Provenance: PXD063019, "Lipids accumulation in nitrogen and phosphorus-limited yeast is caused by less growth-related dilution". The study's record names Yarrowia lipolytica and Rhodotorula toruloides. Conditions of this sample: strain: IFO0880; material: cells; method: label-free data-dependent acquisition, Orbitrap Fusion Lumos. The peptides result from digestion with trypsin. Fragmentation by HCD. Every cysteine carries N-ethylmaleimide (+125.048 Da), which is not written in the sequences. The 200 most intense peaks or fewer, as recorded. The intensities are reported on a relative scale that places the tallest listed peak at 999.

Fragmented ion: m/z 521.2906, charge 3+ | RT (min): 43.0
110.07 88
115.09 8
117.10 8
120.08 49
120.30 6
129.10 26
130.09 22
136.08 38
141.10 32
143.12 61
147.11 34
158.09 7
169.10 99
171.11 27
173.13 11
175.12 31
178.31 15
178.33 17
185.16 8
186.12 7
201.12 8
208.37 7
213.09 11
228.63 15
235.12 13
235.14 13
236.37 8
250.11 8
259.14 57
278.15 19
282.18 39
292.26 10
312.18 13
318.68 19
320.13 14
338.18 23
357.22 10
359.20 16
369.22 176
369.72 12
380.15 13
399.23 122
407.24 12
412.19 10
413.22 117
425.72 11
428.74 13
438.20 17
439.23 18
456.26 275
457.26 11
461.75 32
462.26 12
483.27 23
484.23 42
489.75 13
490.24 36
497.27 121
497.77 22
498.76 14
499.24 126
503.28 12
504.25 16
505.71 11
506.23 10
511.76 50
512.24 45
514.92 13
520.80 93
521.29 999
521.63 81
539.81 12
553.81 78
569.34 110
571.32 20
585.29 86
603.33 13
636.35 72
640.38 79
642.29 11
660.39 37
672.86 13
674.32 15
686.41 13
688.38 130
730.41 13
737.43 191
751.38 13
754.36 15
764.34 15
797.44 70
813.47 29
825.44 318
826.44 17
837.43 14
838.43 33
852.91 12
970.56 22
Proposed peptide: SLRPSFHPALPPSR
ID confidence: 0.99
Elemental formula: C71H112N22O18
Theoretical neutral mass: 1560.8525 Da
Explained intensity: 68%
Cleavages seen: 9 of 13
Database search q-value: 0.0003
Precursor neutral mass: 1560.850 Da
Interpreted peaks:
imm H 110.07
imm F 120.08
int(PA-CO) 141.10
y1-NH3 158.09
int(PA) 169.10
a2 173.13
y1 175.12
b2 201.12
y4++ 228.63
int(HP) 235.12
int(PAL) 282.18
y6-NH3++ 312.18
b3 357.22
y3 359.20
y7++ 369.22
y7++ M+1 369.72
b7++ 413.22
y8-H2O++ 428.74
y4-NH3 439.23
y4 456.26
y4 M+1 457.26
b8++ 461.75
b9++ 497.27
b9++ M+1 497.77
parent+++ 521.29
parent+++ M+1 521.63
b10++ 553.81
y5 569.34
y11++ 603.33
y6 640.38
a6 660.39
y12-NH3++ 672.86
b6 688.38
y7 737.43
a7 797.44
b7 825.44
b7 M+1 826.44